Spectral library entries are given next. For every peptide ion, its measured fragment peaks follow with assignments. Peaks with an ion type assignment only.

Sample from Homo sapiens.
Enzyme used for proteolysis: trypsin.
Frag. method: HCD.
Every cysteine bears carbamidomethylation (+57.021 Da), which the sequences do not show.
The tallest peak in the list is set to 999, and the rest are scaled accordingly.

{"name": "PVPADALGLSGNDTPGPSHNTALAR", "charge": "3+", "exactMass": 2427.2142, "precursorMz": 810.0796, "MZ": [141.103, 169.097, 169.134, 171.113, 173.129, 175.119, 197.129, 201.123, 284.124, 355.162, 468.242, 483.759, 512.267, 560.797, 611.322, 645.373, 744.707, 754.362, 797.882, 854.417, 874.425, 882.937, 883.436, 939.472, 966.517, 974.989, 975.493, 1023.536, 1032.496, 1068.021, 1108.053, 1116.559, 1120.585, 1221.619], "rel": [157, 136, 999, 60, 192, 289, 387, 130, 402, 426, 268, 150, 74, 798, 331, 62, 723, 203, 373, 173, 74, 679, 809, 292, 111, 150, 202, 142, 207, 159, 57, 707, 551, 155], "annotation": ["int. PA-CO", "int. PA", "a2", "int. LG", "int. LS-CO", "y1", "b2", "int. LS", "int. PAD", "int. PADA", "int. PADAL", "y9++", "y10++", "y11++", "y12++", "y6", "y23+++", "y15++", "y16++", "y17++", "y18-NH3++", "y18++", "b19-H2O++", "y19++", "y9", "y20++", "y20++ isotope", "y10", "y21++", "y22++", "y23-NH3++", "y23++", "y11", "y12"]}
Estimated confidence: firm

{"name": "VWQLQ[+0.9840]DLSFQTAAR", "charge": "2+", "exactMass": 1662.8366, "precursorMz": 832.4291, "MZ": [120.082, 159.092, 175.120, 201.124, 214.157, 242.151, 245.077, 246.157, 258.162, 286.156, 315.146, 317.195, 371.193, 414.214, 418.245, 428.233, 527.304, 546.301, 693.366, 780.402, 893.482, 990.500, 1008.517, 1137.566, 1250.649], "rel": [294, 480, 362, 52, 60, 89, 65, 180, 439, 807, 323, 192, 48, 438, 350, 97, 62, 294, 311, 999, 332, 64, 479, 575, 320], "annotation": ["immonium F", "immonium W", "y1", "int. LS", "int. QL-CO", "int. QL", "int. Q[+0.9840]D", "y2", "a2", "b2", "int. WQ", "y3", "int. QLQ[+0.9840]", "b3", "y4", "int. WQL", "b4", "y5", "y6", "y7", "y8", "y9-H2O", "y9", "y10", "y11"]}
Estimated confidence: firm

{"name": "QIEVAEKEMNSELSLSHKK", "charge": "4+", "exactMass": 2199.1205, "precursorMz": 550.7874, "MZ": [129.102, 130.086, 147.112, 173.128, 183.111, 201.123, 214.154, 225.099, 225.122, 229.118, 242.148, 275.206, 350.208, 354.164, 406.751, 412.266, 452.248, 453.238, 499.298, 510.933, 523.288, 546.282, 546.533, 571.809, 577.628, 612.383, 637.328, 652.327, 685.812, 691.357, 699.414, 701.847, 812.497, 857.429, 865.930], "rel": [396, 62, 189, 65, 145, 241, 276, 76, 257, 64, 61, 148, 141, 216, 82, 118, 164, 80, 386, 72, 198, 461, 999, 74, 358, 205, 68, 193, 167, 177, 806, 69, 371, 122, 171], "annotation": ["y1-H2O", "y1-NH3", "y1", "int. LS-CO", "int. LS-H2O", "int. LS", "a2", "int. SH", "b2-NH3", "int. EV", "b2", "y2", "y6++", "b3-NH3", "y7++", "y3", "b4-H2O", "b4-NH3", "y4", "y13+++", "b5-H2O", "precursor-H2O++++", "precursor-NH3++++", "y10++", "y15+++", "y5", "y11++", "b6-H2O", "b12-H2O++", "y18+++", "y6", "y12++", "y7", "y15-NH3++", "y15++"]}
Estimated confidence: firm